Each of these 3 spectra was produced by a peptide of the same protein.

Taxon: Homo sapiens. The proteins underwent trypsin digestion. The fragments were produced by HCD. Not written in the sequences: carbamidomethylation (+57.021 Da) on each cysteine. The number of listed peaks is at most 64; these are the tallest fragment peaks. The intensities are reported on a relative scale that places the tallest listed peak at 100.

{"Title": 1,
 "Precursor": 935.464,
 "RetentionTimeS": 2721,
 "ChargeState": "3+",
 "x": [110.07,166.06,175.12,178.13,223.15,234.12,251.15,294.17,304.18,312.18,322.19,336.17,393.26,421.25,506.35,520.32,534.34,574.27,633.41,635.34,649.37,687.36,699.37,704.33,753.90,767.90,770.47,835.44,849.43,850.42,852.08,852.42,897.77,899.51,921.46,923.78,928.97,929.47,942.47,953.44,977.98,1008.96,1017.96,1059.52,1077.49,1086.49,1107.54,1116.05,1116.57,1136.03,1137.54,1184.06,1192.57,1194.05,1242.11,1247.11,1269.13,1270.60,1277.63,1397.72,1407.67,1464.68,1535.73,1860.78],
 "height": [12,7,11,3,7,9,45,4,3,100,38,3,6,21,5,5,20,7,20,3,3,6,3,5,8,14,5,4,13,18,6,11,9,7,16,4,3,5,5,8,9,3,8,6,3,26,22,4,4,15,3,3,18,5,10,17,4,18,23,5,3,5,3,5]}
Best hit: LHAVLVHEGQANAGHYWAYIFDHR, 0.99
Annotation:
| m/z | ion |
|---|---|
| 175.12 | y_1 |
| 312.18 | y_2 |
| 574.27 | y_4 |
| 687.36 | y_5 |
| 850.42 | y_6 |
| 921.46 | y_7 |
| 1107.54 | y_8 |
| 1270.60 | y_9 |
| 1407.67 | y_10 |
| 704.33 | y_10(2+) |
| 1464.68 | y_11 |
| 953.44 | y_16(2+) |
| 1017.96 | y_17(2+) |
| 1086.49 | y_18(2+) |
| 1136.03 | y_19(2+) |
| 1192.57 | y_20(2+) |
| 1242.11 | y_21(2+) |
| 1277.63 | y_22(2+) |
| 852.08 | y_22(3+) |
| 897.77 | y_23(3+) |
| 251.15 | b_2 |
| 322.19 | b_3 |
| 421.25 | b_4 |
| 534.34 | b_5 |
| 633.41 | b_6 |
| 770.47 | b_7 |
| 899.51 | b_8 |
| 635.34 | b_12(2+) |
| 1397.72 | b_14 |
| 699.37 | b_14(2+) |
| 767.90 | b_15(2+) |
| 849.43 | b_16(2+) |
| 942.47 | b_17(2+) |
| 977.98 | b_18(2+) |
| 1059.52 | b_19(2+) |
| 1247.11 | b_22(2+) |
| 294.17 | y_2-H2O |
| 1008.96 | y_17-H2O(2+) |
| 1077.49 | y_18-H2O(2+) |
| 1184.06 | y_20-NH3(2+) |
| 304.18 | b_3-H2O |
| 223.15 | a_2 |
| 393.26 | a_4 |
| 506.35 | a_5 |
| 929.47 | precursor-H2O(3+) |
| 110.07 | Imm-H |
| 852.42 | y_22(3+) iso1 |

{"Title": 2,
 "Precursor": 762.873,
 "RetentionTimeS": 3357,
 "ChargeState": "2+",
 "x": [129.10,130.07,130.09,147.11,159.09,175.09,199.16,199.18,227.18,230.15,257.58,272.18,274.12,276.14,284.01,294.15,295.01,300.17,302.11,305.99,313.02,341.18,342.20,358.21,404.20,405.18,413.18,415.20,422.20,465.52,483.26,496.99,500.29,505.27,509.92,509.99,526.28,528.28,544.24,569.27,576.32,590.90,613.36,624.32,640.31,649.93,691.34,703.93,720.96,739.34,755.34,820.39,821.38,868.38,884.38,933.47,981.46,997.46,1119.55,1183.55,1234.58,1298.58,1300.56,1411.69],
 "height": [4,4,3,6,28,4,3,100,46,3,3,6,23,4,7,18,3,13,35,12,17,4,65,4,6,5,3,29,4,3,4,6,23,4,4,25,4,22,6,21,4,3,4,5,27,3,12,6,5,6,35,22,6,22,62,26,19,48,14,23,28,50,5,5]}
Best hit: LLDWLEDAFQM[+15.9949]K, 0.99
Annotation:
| m/z | ion |
|---|---|
| 147.11 | y_1 |
| 294.15 | y_2 |
| 422.20 | y_3 |
| 569.27 | y_4 |
| 640.31 | y_5 |
| 755.34 | y_6 |
| 884.38 | y_7 |
| 997.46 | y_8 |
| 1183.55 | y_9 |
| 1298.58 | y_10 |
| 227.18 | b_2 |
| 342.20 | b_3 |
| 528.28 | b_4 |
| 129.10 | y_1-H2O |
| 130.09 | y_1-NH3 |
| 276.14 | y_2-H2O |
| 358.21 | y_3-CH4SO |
| 404.20 | y_3-H2O |
| 405.18 | y_3-NH3 |
| 505.27 | y_4-CH4SO |
| 576.32 | y_5-CH4SO |
| 691.34 | y_6-CH4SO |
| 933.47 | y_8-CH4SO |
| 1119.55 | y_9-CH4SO |
| 199.18 | a_2 |
| 500.29 | a_4 |
| 272.18 | WL-CO internal |
| 274.12 | DW-CO internal |
| 300.17 | WL internal |
| 302.11 | DW internal |
| 415.20 | LDW internal |
| 544.24 | DWLE internal |
| 159.09 | Imm-W |

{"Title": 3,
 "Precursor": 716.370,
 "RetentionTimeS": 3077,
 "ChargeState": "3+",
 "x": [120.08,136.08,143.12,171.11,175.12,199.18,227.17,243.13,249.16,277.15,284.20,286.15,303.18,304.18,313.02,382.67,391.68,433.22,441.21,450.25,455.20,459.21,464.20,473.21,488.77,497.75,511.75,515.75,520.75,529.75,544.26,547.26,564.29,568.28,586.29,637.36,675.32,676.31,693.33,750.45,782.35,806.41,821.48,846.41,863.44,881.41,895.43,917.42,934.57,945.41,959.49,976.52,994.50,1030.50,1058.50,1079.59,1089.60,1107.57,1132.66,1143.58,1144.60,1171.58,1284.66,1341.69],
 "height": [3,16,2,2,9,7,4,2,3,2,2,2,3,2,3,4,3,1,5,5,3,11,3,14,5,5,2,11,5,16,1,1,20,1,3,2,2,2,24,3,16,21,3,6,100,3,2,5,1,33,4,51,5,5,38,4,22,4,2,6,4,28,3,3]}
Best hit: FRETTM[+15.9949]YLIIGLENFQR, 0.99
Annotation:
| m/z | ion |
|---|---|
| 175.12 | y_1 |
| 303.18 | y_2 |
| 450.25 | y_3 |
| 564.29 | y_4 |
| 693.33 | y_5 |
| 806.41 | y_6 |
| 863.44 | y_7 |
| 976.52 | y_8 |
| 488.77 | y_8(2+) |
| 1089.60 | y_9 |
| 304.18 | b_2 |
| 433.22 | b_3 |
| 782.35 | b_6 |
| 391.68 | b_6(2+) |
| 945.41 | b_7 |
| 473.21 | b_7(2+) |
| 1058.50 | b_8 |
| 529.75 | b_8(2+) |
| 1171.58 | b_9 |
| 586.29 | b_9(2+) |
| 1284.66 | b_10 |
| 1341.69 | b_11 |
| 286.15 | y_2-NH3 |
| 547.26 | y_4-NH3 |
| 675.32 | y_5-H2O |
| 846.41 | y_7-NH3 |
| 959.49 | y_8-NH3 |
| 382.67 | b_6-H2O(2+) |
| 881.41 | b_7-CH4SO |
| 464.20 | b_7-H2O(2+) |
| 994.50 | b_8-CH4SO |
| 520.75 | b_8-H2O(2+) |
| 917.42 | a_7 |
| 1030.50 | a_8 |
| 1143.58 | a_9 |
| 143.12 | IG-CO internal |
| 171.11 | IG internal |
| 199.18 | LI-CO internal |
| 227.17 | LI internal |
| 243.13 | LE internal |
| 249.16 | YL-CO internal |
| 277.15 | YL internal |
| 284.20 | IIG internal |
| 120.08 | Imm-F |
| 136.08 | Imm-Y |

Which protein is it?
Ubiquitin carboxyl-terminal hydrolase 25 (USP25, Q9UHP3).

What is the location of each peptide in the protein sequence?
LLDWLEDAFQMK (270-281), LHAVLVHEGQANAGHYWAYIFDHR (593-616), FRETTMYLIIGLENFQR (874-890).

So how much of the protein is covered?
Covered: 53 of 1055 residues = 5%.